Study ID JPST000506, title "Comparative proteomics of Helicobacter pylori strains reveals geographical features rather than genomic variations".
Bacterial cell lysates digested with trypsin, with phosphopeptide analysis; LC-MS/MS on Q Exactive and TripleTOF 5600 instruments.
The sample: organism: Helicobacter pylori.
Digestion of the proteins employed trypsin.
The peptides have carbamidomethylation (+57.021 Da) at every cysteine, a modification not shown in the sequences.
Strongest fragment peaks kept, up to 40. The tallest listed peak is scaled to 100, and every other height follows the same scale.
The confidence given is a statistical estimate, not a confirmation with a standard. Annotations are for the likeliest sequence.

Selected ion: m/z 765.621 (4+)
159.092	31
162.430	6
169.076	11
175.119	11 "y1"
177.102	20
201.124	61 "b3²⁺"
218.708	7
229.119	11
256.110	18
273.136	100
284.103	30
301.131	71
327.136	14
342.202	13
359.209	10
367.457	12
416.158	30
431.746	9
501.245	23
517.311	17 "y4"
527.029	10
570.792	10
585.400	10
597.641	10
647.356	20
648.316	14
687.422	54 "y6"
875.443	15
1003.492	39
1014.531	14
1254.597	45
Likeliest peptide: MRIEHDFIGQM(+15.99)EISDEVYYGIQTLR, 35%; else M(+15.99)RIEHDFIGQMEISDEVYYGIQTLR, 25%
Same sequence; the site is what is uncertain.
Measured neutral mass: 3058.455 Da
Probable co-eluting peptide: NWDILAYYNHQNIFYYR, 3+, precursor 765.03. Ions: b2 301.131, b3 416.158, y3 501.245, y4 648.316, y6 875.443, y9 1254.597